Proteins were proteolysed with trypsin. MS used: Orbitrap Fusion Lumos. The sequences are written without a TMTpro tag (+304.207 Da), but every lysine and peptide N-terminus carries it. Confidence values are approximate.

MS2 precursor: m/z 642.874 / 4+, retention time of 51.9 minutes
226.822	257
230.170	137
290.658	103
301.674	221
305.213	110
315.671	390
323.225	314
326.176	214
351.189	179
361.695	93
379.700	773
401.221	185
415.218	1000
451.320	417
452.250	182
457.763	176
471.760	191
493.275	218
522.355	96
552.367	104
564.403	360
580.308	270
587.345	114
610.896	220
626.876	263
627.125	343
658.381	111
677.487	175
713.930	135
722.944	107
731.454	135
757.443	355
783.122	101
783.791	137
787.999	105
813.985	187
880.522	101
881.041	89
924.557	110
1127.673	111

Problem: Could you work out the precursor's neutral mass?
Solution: Taking the proton mass 1.00728 off the m/z and then multiplying by 4 gives 2567.467 Da.

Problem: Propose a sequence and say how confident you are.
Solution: MGHAGAIISGGKGTAEAK 99%

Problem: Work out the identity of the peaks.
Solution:
tag ion: 305.213
b3^2: 315.671
b4^2: 351.189
b5^2: 379.700
b6^2: 415.218
y1: 451.320
b7^2: 471.760
b2: 493.275
y2: 522.355
y9^2: 713.930
y10^2: 757.443
y11^2: 813.985

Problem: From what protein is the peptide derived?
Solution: Succinate--CoA ligase [ADP-forming] subunit alpha (sucD, Q6MGW0), residues 245 to 262.

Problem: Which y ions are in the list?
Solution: y1, y2, y9, y10 and y11.